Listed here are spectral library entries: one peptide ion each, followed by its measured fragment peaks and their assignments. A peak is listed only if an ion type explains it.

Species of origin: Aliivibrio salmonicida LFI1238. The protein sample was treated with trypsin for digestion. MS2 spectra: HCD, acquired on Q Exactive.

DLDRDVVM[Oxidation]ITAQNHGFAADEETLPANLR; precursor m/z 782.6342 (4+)
[215.139,26] "int IT"
[217.082,26] "int DE-CO"
[228.134,20] "int NL"
[241.082,25] "int EE-H2O"
[245.077,46] "int DE"
[259.092,24] "int EE"
[283.140,51] "int PAN"
[285.671,163] "y5(2+)"
[396.224,23] "int LPAN"
[402.245,31] "y3"
[473.285,68] "y4"
[480.726,49] "b8(2+)"
[553.308,51] "y5-NH3"
[570.336,1000] "y5"
[615.271,32] "b5"
[683.420,102] "y6"
[714.342,38] "b6"
[784.467,113] "y7"
[813.408,89] "b7"
[841.407,20] "b15(2+)"
[841.902,33] "b15(2+)+i"
[913.511,31] "y8"
[914.935,53] "b16(2+)"
[950.455,44] "b17(2+)"
[950.956,68] "b17(2+)+i"
[960.444,58] "b8"
[985.972,63] "b18(2+)"
[1043.484,89] "b19(2+)"
[1073.529,33] "b9"
[1108.005,58] "b20(2+)"
[1108.509,89] "b20(2+)+i"
[1172.529,41] "b21(2+)"
[1174.568,24] "b10"
[1214.048,68] "b22-H2O(2+)"
[1223.058,20] "b22(2+)"
[1245.604,31] "b11"
Confidence in the match: 99%

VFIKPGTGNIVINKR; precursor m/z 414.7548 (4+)
[120.081,1000] "imm F"
[155.081,54] "int PG"
[175.119,194] "y1"
[185.165,186] "int IV-CO"
[213.159,86] "int IV"
[219.149,268] "a2"
[242.186,48] "int IK"
[247.144,71] "b2"
[256.129,39] "int PGT"
[265.674,28] "y4(2+)"
[303.213,32] "y2"
[313.150,26] "int PGTG"
[315.208,55] "y5(2+)"
[400.230,43] "y3-NH3"
[417.256,161] "y3"
[427.193,99] "int PGTGN"
[457.278,27] "y8(2+)"
[530.340,469] "y4"
[536.319,30] "y10(2+)"
[540.276,64] "int PGTGNI"
[575.837,58] "y11-H2O(2+)"
[576.334,104] "y11-NH3(2+)"
[584.843,417] "y11(2+)"
[629.409,335] "y5"
[640.380,38] "y12-NH3(2+)"
[648.890,76] "y12(2+)"
[742.491,66] "y6"
[856.537,29] "y7"
[913.558,46] "y8"
[1071.627,63] "y10"
Confidence in the match: 99%

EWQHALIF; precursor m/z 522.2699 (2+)
[84.045,27] "imm E-H2O"
[86.097,1000] "imm L/I"
[101.071,31] "imm Q"
[102.055,26] "a1"
[110.071,85] "imm H"
[120.081,470] "imm F"
[157.134,13] "int AL-CO"
[159.092,22] "imm W"
[166.086,390] "y1"
[185.128,11] "int AL"
[209.103,35] "int HA"
[266.124,13] "int QH"
[279.170,45] "y2"
[282.121,14] "b4-H2O(2+)"
[288.134,15] "a2"
[298.118,21] "b2-H2O"
[322.187,17] "int HAL"
[337.161,20] "int QHA"
[563.235,65] "b4-H2O"
[581.245,15] "b4"
[624.288,17] "a5"
[634.273,124] "b5-H2O"
[652.283,57] "b5"
[747.356,42] "b6-H2O"
[765.367,36] "b6"
Confidence in the match: 99%